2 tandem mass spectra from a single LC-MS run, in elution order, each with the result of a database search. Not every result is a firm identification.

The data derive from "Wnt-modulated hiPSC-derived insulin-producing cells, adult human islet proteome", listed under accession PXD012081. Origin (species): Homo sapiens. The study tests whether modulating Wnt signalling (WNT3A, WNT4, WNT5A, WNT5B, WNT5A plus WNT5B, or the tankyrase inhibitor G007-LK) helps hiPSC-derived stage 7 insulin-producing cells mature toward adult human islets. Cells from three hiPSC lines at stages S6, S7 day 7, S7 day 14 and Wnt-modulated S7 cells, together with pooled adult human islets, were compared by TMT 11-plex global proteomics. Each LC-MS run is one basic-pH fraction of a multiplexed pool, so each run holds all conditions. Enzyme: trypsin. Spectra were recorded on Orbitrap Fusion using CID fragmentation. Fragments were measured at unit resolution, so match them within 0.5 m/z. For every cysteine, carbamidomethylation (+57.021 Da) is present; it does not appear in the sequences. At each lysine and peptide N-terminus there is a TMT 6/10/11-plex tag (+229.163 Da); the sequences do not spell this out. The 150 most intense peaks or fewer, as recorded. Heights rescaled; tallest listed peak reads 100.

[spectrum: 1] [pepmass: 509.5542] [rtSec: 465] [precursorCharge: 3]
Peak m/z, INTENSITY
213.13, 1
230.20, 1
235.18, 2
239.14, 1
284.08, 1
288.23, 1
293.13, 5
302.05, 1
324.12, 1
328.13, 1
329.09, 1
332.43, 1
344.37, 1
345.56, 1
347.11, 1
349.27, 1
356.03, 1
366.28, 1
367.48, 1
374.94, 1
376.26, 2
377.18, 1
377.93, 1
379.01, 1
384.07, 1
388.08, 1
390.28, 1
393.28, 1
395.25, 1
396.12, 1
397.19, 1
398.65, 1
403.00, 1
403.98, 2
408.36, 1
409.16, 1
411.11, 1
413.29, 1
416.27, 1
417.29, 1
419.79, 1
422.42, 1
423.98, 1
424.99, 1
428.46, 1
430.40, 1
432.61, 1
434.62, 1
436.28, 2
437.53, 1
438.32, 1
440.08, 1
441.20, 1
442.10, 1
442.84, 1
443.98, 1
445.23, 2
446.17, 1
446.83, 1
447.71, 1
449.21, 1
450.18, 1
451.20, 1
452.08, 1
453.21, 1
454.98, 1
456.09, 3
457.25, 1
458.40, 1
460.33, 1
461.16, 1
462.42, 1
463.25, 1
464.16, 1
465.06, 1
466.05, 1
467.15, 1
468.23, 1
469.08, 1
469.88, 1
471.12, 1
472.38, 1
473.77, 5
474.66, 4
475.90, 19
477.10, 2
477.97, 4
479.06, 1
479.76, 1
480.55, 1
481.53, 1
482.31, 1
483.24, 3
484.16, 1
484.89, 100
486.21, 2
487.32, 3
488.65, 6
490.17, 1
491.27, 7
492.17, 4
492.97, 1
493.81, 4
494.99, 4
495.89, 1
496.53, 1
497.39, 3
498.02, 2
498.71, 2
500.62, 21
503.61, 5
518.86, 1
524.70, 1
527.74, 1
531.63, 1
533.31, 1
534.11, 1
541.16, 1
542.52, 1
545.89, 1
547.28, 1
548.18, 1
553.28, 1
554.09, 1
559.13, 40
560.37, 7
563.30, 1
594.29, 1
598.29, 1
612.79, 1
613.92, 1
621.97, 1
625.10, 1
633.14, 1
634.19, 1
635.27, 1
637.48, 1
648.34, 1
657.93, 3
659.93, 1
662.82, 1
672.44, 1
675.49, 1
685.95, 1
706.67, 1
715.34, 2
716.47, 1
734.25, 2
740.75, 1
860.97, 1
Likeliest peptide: not identified

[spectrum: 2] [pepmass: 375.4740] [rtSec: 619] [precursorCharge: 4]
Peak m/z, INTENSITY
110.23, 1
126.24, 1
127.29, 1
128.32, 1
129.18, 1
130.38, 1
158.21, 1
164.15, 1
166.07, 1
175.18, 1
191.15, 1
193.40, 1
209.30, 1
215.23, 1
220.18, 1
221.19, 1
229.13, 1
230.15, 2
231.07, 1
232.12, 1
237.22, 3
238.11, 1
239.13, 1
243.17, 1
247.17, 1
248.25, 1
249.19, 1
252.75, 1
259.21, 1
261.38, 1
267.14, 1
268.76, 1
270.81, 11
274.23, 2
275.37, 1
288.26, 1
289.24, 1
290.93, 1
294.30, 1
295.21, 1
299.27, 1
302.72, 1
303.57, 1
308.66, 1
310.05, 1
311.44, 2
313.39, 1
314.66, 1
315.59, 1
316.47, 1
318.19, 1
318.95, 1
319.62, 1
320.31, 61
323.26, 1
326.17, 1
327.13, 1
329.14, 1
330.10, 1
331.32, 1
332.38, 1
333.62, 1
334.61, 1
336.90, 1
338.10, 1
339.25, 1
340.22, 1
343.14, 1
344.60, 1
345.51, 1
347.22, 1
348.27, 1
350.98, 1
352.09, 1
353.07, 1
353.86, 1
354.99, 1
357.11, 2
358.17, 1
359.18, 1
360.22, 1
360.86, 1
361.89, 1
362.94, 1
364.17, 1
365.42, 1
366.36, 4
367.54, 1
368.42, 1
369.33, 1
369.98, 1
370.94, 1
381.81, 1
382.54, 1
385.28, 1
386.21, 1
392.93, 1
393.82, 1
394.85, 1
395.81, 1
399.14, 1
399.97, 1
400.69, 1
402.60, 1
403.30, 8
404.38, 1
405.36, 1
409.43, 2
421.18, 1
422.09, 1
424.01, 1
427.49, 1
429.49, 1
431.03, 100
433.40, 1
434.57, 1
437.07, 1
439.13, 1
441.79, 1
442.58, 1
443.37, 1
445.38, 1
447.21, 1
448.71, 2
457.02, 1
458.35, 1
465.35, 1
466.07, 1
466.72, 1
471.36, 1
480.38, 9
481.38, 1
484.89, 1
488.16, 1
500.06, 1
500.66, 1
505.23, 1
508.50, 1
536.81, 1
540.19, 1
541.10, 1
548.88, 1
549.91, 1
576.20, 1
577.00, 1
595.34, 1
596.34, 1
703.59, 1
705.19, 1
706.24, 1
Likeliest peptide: KASDVHEVR
Match confidence: 0.85
Other possibilities: none in contention
Peaks accounted for: 431.03 -> b4²⁺, 320.31 -> y5²⁺, 270.81 -> y4²⁺, 480.38 -> b5²⁺, 403.30 -> y3, 366.36 -> b6³⁺, 274.23 -> y2, 404.38 -> y3 iso1